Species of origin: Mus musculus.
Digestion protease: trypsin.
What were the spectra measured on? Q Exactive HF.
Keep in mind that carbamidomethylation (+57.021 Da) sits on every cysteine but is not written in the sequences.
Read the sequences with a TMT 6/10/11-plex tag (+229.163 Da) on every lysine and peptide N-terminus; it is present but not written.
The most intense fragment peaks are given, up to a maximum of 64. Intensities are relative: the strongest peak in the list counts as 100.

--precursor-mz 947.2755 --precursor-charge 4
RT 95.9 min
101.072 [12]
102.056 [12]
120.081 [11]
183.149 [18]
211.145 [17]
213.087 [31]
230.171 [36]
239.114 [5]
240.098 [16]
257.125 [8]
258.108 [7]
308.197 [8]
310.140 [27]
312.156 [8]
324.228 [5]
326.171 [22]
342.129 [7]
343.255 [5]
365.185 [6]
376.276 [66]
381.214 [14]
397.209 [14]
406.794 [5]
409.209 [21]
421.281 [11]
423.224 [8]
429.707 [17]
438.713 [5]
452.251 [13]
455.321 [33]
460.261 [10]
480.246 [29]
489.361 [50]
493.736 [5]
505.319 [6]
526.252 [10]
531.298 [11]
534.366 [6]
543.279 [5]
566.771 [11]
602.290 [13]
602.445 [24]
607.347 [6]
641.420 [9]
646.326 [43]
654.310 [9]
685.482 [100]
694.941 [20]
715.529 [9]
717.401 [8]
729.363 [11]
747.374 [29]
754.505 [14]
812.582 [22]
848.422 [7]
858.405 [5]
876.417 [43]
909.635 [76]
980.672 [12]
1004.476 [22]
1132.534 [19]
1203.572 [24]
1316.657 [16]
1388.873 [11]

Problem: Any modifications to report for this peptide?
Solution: The answer is no.

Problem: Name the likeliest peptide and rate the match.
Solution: TEADTEQQALPLPDLAEQFAPPDVAPPLLIK
Conf.: almost certain

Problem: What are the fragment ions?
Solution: immonium Q (101.072); immonium E (102.056); immonium F (120.081); LP-28 internal (183.149); LP internal (211.145); PD internal (213.087); tag ion (230.171); EQ-18 internal (240.098); QQ internal (257.125); EQ internal (258.108); PLP internal (308.197); PPD internal (310.140); PDV internal (312.156); LPL internal (324.228); LPD internal (326.171); y_1 (376.276); PDLA internal (397.209); y_5^2 (406.794); PPDV internal (409.209); LPLP internal (421.281); PLPD internal (423.224); y_6^2 (455.321); b_2 (460.261); PPDVA internal (480.246); y_2 (489.361); PDLAE internal (526.252); b_3 (531.298); PPLLI internal (534.366); y_3 (602.445); PLPDLA internal (607.347); b_4 (646.326); PDLAEQ internal (654.310); y_11^2 (694.941); y_4 (715.529); b_5-18 (729.363); b_5 (747.374); y_5 (812.582); a_6 (848.422); b_6-18 (858.405); b_6 (876.417); y_6 (909.635); y_7 (980.672); b_7 (1004.476); b_8 (1132.534); b_9 (1203.572); b_10 (1316.657); y_11 (1388.873)

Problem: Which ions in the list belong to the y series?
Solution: y1, y2, y3, y4, y5, y6, y7 and y11.